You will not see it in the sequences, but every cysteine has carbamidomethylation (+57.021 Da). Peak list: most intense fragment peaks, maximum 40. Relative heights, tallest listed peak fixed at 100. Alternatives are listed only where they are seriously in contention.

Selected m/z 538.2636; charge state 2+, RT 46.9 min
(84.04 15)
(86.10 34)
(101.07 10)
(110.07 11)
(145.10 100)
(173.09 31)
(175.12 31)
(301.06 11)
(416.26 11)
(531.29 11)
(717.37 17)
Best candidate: TAGEWDQLR
Match probability: 0.99
Modifications: none
Chemical formula: C46H70N14O16
Calculated mass: 1074.5094 Da
Precursor mass error: +3.0 ppm
Measured neutral mass: 1074.513 Da
What each peak is: 175.12 (y1) | 416.26 (y3) | 531.29 (y4) | 717.37 (y5) | 173.09 (b2) | 145.10 (a2) | 84.04 (E-H2O immonium) | 86.10 (L/I immonium) | 101.07 (Q immonium)

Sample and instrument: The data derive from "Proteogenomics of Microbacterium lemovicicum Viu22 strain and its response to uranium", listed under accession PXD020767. Origin (species): Microbacterium sp. LEw-1055. Recorded for this sample: strain: Viu22. The digest was prepared with trypsin. Acquired on Q Exactive HF.